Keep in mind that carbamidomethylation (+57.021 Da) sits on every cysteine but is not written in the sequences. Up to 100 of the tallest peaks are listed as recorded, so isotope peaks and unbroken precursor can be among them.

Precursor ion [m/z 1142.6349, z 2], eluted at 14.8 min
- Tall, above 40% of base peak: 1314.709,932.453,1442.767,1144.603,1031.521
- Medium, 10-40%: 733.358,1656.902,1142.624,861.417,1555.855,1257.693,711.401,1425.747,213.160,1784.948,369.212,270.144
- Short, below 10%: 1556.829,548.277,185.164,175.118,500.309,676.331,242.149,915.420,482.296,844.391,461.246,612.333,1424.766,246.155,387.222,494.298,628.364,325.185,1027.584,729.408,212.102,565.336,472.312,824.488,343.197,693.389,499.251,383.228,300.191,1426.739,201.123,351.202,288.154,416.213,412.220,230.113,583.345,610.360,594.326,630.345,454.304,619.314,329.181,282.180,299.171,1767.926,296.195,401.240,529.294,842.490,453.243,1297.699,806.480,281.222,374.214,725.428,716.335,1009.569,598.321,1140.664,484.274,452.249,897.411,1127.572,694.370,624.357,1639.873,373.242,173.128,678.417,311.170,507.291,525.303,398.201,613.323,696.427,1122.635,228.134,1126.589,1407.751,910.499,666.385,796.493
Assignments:
- 173.128: internal-LS-CO
- 175.118: y1
- 185.164: a2
- 201.123: internal-LS
- 212.102: internal-QT-H2O
- 213.160: b2
- 230.113: internal-QT
- 242.149: internal-LQ
- 246.155: y2
- 270.144: internal-LSS-H2O
- 282.180: b3-H2O
- 288.154: internal-LSS
- 299.171: internal-IQG
- 300.191: b3
- 311.170: internal-SLQ-H2O
- 325.185: internal-LQT-H2O
- 329.181: internal-SLQ
- 343.197: internal-LQT
- 369.212: b4-H2O
- 374.214: y3
- 387.222: b4
- 401.240: internal-LSSL
- 416.213: internal-SSLQ
- 461.246: y4
- 472.312: a5
- 482.296: b5-H2O
- 500.309: b5
- 548.277: y5
- 610.360: b6-H2O
- 619.314: y6
- 628.364: b6
- 676.331: y7
- 711.401: b7-H2O
- 716.335: y8-NH3
- 729.408: b7
- 733.358: y8
- 824.488: b8-H2O
- 842.490: b8
- 844.391: y9-NH3
- 861.417: y9
- 915.420: y10-NH3
- 932.453: y10
- 1009.569: b10-H2O
- 1027.584: b10
- 1031.521: y11
- 1126.589: y12-H2O
- 1127.572: y12-NH3
- 1140.664: b11
- 1142.624: parent++
- 1144.603: y12
- 1257.693: y13
- 1314.709: y14
- 1424.766: y15-H2O
- 1425.747: y15-NH3
- 1426.739: y15-NH3 isotope
- 1442.767: y15
- 1555.855: y16
- 1639.873: y17-NH3
- 1656.902: y17
- 1767.926: y18-NH3
- 1784.948: y18
Matches:
1) VLSSLQTIQGLLVAQGGASSQAR (0.99)
Molecular formula: C97H170N30O33; Measured neutral mass: 2283.255 Da

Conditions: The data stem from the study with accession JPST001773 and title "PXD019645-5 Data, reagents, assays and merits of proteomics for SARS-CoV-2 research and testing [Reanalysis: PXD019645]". Peptides were produced with trypsin as the protease. MS/MS acquired on Orbitrap Fusion Lumos.